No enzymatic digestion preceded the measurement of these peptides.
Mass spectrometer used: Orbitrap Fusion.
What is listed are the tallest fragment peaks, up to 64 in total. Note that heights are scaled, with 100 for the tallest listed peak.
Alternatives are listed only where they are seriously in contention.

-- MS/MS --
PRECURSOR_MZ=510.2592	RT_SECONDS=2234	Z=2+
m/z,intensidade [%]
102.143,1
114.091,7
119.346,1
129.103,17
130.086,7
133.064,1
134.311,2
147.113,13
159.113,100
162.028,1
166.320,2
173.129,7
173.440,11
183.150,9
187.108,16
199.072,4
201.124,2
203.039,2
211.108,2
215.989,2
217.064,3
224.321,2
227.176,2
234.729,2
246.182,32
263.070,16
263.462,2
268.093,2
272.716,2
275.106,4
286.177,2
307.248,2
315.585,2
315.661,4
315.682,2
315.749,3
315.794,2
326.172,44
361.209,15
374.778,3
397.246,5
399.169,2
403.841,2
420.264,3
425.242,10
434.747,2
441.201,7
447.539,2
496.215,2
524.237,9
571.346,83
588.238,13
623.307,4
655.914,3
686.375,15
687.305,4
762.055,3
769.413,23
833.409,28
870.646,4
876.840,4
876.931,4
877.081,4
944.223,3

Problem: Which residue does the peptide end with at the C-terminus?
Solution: Lysine, K.

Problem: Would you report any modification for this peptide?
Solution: Yes. The peptide carries the following: oxidation on M3.

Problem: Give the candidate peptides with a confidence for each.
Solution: SVM[Oxidation]DPIDVK
Probability correct: 99%
Not ruled out: none

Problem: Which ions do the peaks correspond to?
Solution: 129.103 y1-H2O; 130.086 y1-NH3; 147.113 y1; 159.113 a2; 187.108 b2; 246.182 y2; 263.070 internal M[Oxidation]D; 286.177 y5^2+; 326.172 internal DPI; 361.209 y3; 425.242 internal PIDV; 441.201 internal DPID; 571.346 y5; 686.375 y6; 769.413 y7-CH4SO; 833.409 y7